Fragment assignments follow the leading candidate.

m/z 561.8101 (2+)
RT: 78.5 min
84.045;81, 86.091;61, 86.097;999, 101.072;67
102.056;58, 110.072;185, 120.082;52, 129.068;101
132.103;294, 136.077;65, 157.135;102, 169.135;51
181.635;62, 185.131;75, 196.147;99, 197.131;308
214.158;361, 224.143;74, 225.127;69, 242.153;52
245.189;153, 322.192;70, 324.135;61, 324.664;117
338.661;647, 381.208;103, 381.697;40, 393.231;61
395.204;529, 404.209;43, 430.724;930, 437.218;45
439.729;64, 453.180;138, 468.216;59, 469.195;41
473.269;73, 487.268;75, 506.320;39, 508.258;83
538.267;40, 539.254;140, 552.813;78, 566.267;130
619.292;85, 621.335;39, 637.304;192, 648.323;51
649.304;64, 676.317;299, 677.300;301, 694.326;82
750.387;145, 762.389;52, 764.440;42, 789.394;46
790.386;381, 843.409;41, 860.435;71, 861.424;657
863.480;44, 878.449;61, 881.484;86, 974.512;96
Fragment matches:
132.103 y1 +L
245.189 y2 +I
881.484 y8
242.153 b2 +QI
694.326 b6
404.209 b7++ +I
878.449 b8 +A
439.729 b8++
863.480 y8-H2O
224.143 b2-H2O
225.127 b2-NH3
468.216 b4-H2O
469.195 b4-NH3
539.254 b5-H2O
676.317 b6-H2O
677.300 b6-NH3
338.661 b6-H2O++
789.394 b7-H2O
790.386 b7-NH3
395.204 b7-H2O++
860.435 b8-H2O
861.424 b8-NH3
430.724 b8-H2O++
974.512 b9-NH3
487.268 b9-H2O++
101.072 a1
214.158 a2
552.813 p-H2O++
157.135 internal IA-CO
185.131 internal IA
322.192 internal AHI
324.135 internal DAH
393.231 internal AHIA
437.218 internal DAHI
453.180 internal EDAH
84.045 Imm-E-H2O
86.097 Imm-L/I
102.056 Imm-E
110.072 Imm-H
Best match: QIEDAHIAIL (confidence 99%)
Mods: none | Error: -2.2 ppm | Measured neutral mass: 1121.606 Da | Cleavage: one end was not made by the enzyme

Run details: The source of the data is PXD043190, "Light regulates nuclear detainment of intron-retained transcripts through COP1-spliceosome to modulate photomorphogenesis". Sample: Arabidopsis thaliana. Recorded for this sample: genotype: DCS2 overexpression (YFP tag); treatment: immunoprecipitation bait DCS2 (YFP tag). Proteins were subjected to digestion with trypsin. Spectra were recorded on Orbitrap Fusion using HCD fragmentation.